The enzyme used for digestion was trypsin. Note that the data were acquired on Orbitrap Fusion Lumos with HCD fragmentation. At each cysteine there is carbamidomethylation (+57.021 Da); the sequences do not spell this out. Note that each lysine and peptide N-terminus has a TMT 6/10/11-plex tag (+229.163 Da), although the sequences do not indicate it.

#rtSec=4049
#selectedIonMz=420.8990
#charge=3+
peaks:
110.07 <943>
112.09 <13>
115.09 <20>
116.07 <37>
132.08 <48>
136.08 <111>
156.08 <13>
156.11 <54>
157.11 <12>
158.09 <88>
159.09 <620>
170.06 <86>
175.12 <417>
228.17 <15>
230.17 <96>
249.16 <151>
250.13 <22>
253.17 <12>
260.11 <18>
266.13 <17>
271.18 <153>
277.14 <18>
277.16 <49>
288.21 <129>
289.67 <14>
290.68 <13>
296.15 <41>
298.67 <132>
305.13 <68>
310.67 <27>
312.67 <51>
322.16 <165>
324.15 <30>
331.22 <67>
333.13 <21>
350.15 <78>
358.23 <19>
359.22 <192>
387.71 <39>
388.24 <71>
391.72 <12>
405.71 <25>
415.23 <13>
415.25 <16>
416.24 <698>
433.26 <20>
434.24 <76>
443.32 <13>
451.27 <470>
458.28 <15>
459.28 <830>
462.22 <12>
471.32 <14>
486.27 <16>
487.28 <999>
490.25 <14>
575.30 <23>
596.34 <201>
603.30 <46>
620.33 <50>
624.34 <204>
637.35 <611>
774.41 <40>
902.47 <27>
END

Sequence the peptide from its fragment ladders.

With a charge of 3+, the precursor at m/z 420.8990 amounts to 1259.675 Da as a neutral molecule.

The y series is read from the C-terminus and starts from water plus a proton (19.018):
y1 175.12: +156.10 = R
y2 288.21: +113.09 = L/I
y3 451.27: +163.06 = Y
y4 637.35: +186.08 = W
y5 774.41: +137.06 = H
y? 902.47: +128.06 = tentatively Q, or A + G, order unknown
From: last y ion; to: whole peptide (MH+); difference: 358.21 = E with the terminal +229.16

b ladder, read from the N-terminal end, beginning with a proton (1.007):
b1 359.22: +358.21 = E with the terminal +229.16
b2 416.24: +57.02 = G
b3 487.28: +71.04 = A
b4 624.34: +137.06 = H

Match: EGAHWYLR, calculated mass 1259.661 Da. These steps cannot tell L from I.

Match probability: 0.99
Labelled peaks: 110.07 imm(H) | 112.09 imm(R-NH3) | 136.08 imm(Y) | 157.11 y(1)-H2O | 158.09 y(1)-NH3 | 159.09 imm(W) | 175.12 y(1) | 230.17 intact tag | 249.16 int YL-CO | 266.13 int GAH | 271.18 y(2)-NH3 | 277.16 int YL | 288.21 y(2) | 296.15 int HW-CO | 310.67 y(4)-NH3++ | 312.67 b(4)++ | 322.16 int WY-CO | 324.15 int HW | 331.22 a(1) | 350.15 int WY | 359.22 b(1) | 387.71 y(5)++ | 388.24 a(2) | 405.71 b(5)++ | 416.24 b(2) | 434.24 y(3)-NH3 | 451.27 y(3) | 459.28 a(3) | 487.28 b(3) | 596.34 a(4) | 620.33 y(4)-NH3 | 624.34 b(4) | 637.35 y(4) | 774.41 y(5) | 902.47 y(7)